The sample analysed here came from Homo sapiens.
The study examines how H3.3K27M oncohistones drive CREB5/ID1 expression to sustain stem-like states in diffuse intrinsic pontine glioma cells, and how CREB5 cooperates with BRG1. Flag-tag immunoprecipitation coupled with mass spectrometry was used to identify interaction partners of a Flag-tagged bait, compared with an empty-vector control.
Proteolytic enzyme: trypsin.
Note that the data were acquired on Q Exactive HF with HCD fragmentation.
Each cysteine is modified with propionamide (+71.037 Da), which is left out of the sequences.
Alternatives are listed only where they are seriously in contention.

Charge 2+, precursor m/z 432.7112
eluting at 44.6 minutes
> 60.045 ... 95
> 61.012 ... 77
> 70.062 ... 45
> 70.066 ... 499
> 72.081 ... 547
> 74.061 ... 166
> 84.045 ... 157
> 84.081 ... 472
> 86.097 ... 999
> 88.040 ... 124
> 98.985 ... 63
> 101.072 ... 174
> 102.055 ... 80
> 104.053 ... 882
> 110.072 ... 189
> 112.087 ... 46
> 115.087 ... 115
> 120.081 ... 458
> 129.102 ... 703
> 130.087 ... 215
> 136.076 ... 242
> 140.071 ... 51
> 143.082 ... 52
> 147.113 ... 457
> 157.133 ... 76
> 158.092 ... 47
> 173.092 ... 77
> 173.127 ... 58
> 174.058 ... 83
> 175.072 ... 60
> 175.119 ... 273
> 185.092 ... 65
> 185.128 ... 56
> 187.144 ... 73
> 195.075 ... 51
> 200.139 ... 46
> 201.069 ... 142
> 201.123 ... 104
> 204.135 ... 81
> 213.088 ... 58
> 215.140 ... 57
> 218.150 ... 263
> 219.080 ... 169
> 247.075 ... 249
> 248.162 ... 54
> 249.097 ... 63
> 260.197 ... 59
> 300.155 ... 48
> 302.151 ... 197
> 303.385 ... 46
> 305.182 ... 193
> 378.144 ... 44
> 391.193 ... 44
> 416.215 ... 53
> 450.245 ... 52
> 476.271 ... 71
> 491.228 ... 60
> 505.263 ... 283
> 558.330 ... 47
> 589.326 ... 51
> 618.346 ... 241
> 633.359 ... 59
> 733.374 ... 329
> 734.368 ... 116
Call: MDLAESAK - high, 99%
Modified residues: none; Formula: C35H61N9O14S; Calculated mass: 863.4059 Da; Precursor mass error: +2.3 ppm; Backbone bonds with an ion: 6 of 7; Observed mass: 863.408 Da
Peak assignments: 60.045: imm. S, 84.045: imm. E-H2O, 84.081: imm. K-NH3, 86.097: imm. L/I, 88.040: imm. D, 102.055: imm. E, 104.053: imm. M, 129.102: y_1-H2O+, 130.087: y_1-NH3+, 147.113: y_1+, 200.139: y_2-H2O+, 201.123: y_2-NH3+, 218.150: y_2+, 219.080: a_2+, 247.075: b_2+, 300.155: int. DLA, 305.182: y_3+, 416.215: y_4-H2O+, 505.263: y_5+, 618.346: y_6+, 733.374: y_7+